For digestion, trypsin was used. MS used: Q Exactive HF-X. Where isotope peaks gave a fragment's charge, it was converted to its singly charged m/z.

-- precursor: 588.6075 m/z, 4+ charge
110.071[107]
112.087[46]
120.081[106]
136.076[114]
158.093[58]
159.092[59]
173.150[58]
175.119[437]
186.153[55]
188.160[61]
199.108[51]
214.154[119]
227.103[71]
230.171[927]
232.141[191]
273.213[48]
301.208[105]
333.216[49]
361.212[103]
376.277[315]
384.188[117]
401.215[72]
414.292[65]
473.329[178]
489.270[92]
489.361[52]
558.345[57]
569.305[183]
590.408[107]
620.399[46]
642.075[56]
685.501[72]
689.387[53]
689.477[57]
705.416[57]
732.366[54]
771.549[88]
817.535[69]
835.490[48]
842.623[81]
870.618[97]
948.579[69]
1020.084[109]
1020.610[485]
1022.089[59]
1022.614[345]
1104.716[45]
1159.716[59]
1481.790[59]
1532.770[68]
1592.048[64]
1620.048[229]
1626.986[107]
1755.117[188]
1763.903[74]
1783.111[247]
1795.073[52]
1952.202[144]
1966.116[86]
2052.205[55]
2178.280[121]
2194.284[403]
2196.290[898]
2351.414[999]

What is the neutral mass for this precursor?
2350.401 Da. Working: subtract the proton mass 1.00728 from the m/z, then multiply by 4.

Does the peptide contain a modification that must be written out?
Yes; a TMT 6/10/11-plex tag on the N-terminus, a TMT 6/10/11-plex tag on K3 and a TMT 6/10/11-plex tag on K9.

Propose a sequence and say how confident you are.
1. (+229.16)-AIK(+229.16)VFSSAK(+229.16)YPAPER | confident

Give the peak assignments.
{"y1 +R": 175.119, "y3 +PE": 401.215, "y5 +PA": 569.305, "y6 +Y": 732.366, "y11": 1481.790, "b1 +(+229.16)-A": 301.208, "b2 +I": 414.292, "b3 +K(+229.16)": 771.549, "b4 +V": 870.618, "b6 +FS": 1104.716, "b9 +SAK(+229.16)": 1620.048, "b10 +Y": 1783.111, "y1-NH3": 158.093, "y3-NH3": 384.188, "a1": 273.213, "a4": 842.623, "a9": 1592.048, "a10": 1755.117, "parent": 2351.414, "imm. R-NH3": 112.087, "imm. F": 120.081, "imm. Y": 136.076, "cleaved tag": 230.171}

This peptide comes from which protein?
WAS protein family homolog 2 (WASH2P, Q6VEQ5), residues 85 to 99; it is shared, with other genes numbering 3.

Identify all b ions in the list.
b1, b2, b3, b4, b6, b9 and b10.

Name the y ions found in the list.
y1, y3, y5, y6 and y11.